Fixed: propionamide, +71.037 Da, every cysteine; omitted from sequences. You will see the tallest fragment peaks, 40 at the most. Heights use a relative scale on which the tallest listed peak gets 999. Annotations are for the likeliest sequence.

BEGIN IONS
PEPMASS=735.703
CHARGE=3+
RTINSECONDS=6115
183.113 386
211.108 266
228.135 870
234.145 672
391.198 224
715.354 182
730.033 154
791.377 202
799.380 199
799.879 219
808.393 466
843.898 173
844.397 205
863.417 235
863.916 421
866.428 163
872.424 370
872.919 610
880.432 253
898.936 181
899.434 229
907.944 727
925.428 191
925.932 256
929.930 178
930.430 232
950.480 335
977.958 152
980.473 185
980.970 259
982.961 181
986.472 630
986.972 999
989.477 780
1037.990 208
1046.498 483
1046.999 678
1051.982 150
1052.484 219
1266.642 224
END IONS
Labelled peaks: 234.145 [y2+] | 1266.642 [y11+] | 715.354 [y12++] | 808.393 [y13++] | 872.424 [y14++] | 907.944 [y15++] | 989.477 [y16++] | 1046.498 [y17++] | 228.135 [b2+] | 391.198 [b3+] | 799.380 [y13-H2O++] | 799.879 [y13-NH3++] | 863.417 [y14-H2O++] | 863.916 [y14-NH3++] | 898.936 [y15-H2O++] | 899.434 [y15-NH3++] | 980.473 [y16-H2O++] | 980.970 [y16-NH3++] | 1037.990 [y17-NH3++] | 211.108 [b2-NH3+] | 730.033 [p-NH3+++] | 872.919 [y14++ iso1] | 1046.999 [y17++ iso1]
Candidates, best first:
  LNYAQWYPIVVFLNPDSK, carrying a potassium ion in place of a proton (+37.956 Da) at an undetermined site, probability 0.40
Measured neutral mass: 2204.087 Da

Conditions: Species of origin: Homo sapiens. The sample: material: anti-Flag immunoprecipitate from whole-cell lysate; extract: Flag affinity pull-down, SDS-PAGE gel bands. The enzyme used for digestion was trypsin. MS instrument: Q Exactive HF | fragmentation: HCD.